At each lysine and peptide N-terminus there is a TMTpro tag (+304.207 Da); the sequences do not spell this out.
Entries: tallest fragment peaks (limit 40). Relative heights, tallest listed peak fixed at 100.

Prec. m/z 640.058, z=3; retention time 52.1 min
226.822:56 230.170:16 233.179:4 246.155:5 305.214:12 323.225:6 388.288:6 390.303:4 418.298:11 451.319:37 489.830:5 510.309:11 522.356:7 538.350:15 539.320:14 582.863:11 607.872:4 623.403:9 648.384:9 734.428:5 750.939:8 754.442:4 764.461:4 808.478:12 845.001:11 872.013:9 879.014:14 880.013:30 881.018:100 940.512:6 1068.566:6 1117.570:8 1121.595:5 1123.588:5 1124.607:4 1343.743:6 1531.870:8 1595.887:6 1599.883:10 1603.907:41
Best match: IKGAGEMTAK (99%)
Modified residues: only the fixed ones
Cleavages seen: 7 of 9
Protein match: Uncharacterized protein (Bd0361, Q6MQU6)
Residues whose order the peaks leave open: G3-A4, G5-E6
What each peak is:
451.319 → y1
305.214 → whole tag
582.863 → b6++
418.298 → b1
623.403 → y3
648.384 → b7++
750.939 → y9++
522.356 → y2
940.512 → y6
1068.566 → y8
734.428 → b9++
489.830 → b4++
390.303 → a1
754.442 → y4

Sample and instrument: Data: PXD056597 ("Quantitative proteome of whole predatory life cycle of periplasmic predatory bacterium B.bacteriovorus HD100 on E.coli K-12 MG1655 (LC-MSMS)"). Organism of origin: Bdellovibrio bacteriovorus HD100. The sample: strain: HD100 and K-12 MG1655; material: cell pellet; genotype: wild type; medium: Ca/HEPES buffer. Enzyme: trypsin. Spectra from Orbitrap Fusion Lumos.